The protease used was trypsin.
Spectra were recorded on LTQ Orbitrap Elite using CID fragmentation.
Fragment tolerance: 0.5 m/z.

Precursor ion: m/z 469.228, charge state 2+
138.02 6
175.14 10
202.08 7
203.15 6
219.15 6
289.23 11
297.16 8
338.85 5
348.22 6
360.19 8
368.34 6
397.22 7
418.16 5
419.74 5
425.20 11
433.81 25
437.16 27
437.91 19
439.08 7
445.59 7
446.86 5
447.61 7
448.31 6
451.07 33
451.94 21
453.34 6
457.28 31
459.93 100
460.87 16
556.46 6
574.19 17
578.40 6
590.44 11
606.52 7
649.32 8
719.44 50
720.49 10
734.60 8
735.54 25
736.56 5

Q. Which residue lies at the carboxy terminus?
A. The residue is lysine (K).

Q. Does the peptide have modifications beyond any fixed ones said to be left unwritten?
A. Yes, oxidation on M2.

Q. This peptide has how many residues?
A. Its length is 9 residues.

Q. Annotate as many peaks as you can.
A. y3 +AAK 289.23, y4 +A 360.19, y6 +MV 590.44, y7 +E 719.44, y8++ +M[+15.9949] 433.81, b2 +AM[+15.9949] 219.15, b3 +E 348.22, b5 +MV 578.40, b6 +A 649.32, b2-NH3 202.08, precursor-H2O++ 459.93, y7 isotope 720.49

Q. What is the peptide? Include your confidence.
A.
1. AM[+15.9949]EMVAAAK | 0.95
2. AMEM[+15.9949]VAAAK | 0.05
These differ only in where the modification sits.

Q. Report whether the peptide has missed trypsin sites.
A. None.

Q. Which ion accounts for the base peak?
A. mz=459.93; ion=precursor-H2O++; description=the whole peptide after loss of water

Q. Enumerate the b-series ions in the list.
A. b2, b3, b5 and b6.

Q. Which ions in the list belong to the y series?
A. y3, y4, y6, y7 and y8.